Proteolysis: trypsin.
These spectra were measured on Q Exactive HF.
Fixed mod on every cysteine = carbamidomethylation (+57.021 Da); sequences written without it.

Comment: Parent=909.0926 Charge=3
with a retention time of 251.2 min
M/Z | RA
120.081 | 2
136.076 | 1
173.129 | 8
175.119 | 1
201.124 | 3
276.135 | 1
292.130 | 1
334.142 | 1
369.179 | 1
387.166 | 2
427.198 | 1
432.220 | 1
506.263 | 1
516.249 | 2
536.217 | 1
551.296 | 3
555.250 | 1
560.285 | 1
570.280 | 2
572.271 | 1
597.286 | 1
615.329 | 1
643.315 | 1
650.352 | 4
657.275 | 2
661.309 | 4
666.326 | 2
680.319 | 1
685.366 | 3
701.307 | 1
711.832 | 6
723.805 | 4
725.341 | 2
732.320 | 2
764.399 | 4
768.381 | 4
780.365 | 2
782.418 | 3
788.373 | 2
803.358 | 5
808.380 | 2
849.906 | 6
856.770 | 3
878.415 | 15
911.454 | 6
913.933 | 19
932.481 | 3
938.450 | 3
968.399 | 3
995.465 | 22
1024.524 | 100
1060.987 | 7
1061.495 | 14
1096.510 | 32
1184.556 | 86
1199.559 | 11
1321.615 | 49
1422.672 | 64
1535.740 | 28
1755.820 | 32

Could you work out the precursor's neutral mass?
2724.256 Da; that is (m/z − 1.00728) times 3.

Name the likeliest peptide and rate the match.
SIEGFAMYAGYLTHCPYNVNVYR, probability 99%

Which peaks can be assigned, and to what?
120.081	imm F
136.076	imm Y
173.129	a2
175.119	y1
201.124	b2
276.135	internal GFA
292.130	internal YAG
334.142	internal EGF
369.179	b4-H2O
516.249	b5-H2O
551.296	y4
650.352	y5
661.309	y10^2
711.832	y11^2
764.399	y6
768.381	y12^2
849.906	y13^2
878.415	y14^2
913.933	y15^2
995.465	y16^2
1024.524	y8
1060.987	y17^2
1061.495	y17^2 isotope
1096.510	y18^2
1184.556	y9
1321.615	y10
1422.672	y11
1535.740	y12
1755.820	y14

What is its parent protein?
EGF family domain-containing protein (BN1205_013540, A0A125YRE7, Toxoplasma gondii), residues 199 to 221.